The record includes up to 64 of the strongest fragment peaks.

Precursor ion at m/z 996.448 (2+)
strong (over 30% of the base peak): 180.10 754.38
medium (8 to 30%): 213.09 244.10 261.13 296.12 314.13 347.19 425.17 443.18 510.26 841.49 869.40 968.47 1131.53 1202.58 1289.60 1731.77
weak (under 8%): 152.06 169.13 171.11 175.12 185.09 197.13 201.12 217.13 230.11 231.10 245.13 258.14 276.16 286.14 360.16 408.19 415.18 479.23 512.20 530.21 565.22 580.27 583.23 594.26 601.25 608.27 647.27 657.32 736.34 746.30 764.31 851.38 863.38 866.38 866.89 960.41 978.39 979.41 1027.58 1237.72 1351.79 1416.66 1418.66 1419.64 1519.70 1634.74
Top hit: LM(ox)PDTESAYVDPFYAEK [confident, 99%]
PTMs: oxidation on M2 | Molecular formula: C90H130N18O31S | Calculated monoisotopic mass: 1990.8870 Da | Explained intensity: 59% | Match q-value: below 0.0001 | Species: Ruegeria pomeroyi | Neutral mass: 1990.881 Da | Stretches of unproven order: L1-M2, P3-D4, T5-E6, E16-K17
Peaks accounted for: 276.16 y2+, 347.19 y3+, 510.26 y4+, 657.32 y5+, 754.38 y6+, 869.40 y7+, 968.47 y8+, 1131.53 y9+, 1202.58 y10+, 1289.60 y11+, 1519.70 y13+, 1731.77 y15+, 866.38 y15++, 261.13 b2+, 258.14 y2-H2O+, 197.13 b2-CH4SO+, 185.09 int. PD-CO, 213.09 int. PD, 217.13 int. PF-CO, 231.10 int. TE, 245.13 int. PF, 296.12 int. PDT-H2O, 314.13 int. PDT, 360.16 int. DPF, 408.19 int. PFY, 443.18 int. PDTE, 479.23 int. PFYA, 530.21 int. PDTES, 601.25 int. PDTESA, 608.27 int. PFYAE, 866.89 y15++ isotope

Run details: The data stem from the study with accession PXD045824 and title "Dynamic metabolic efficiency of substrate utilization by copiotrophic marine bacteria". The study covers Alteromonas macleodii and Ruegeria pomeroyi DSS-3. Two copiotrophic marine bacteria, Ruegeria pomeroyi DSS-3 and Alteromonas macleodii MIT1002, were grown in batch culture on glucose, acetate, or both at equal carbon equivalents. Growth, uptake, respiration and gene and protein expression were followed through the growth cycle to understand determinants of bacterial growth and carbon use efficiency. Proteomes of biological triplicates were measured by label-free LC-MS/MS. Conditions of this sample: strain: DSS-3; material: cells; medium: glucose + acetate. Proteolytic enzyme: trypsin. Instrument = Orbitrap Fusion.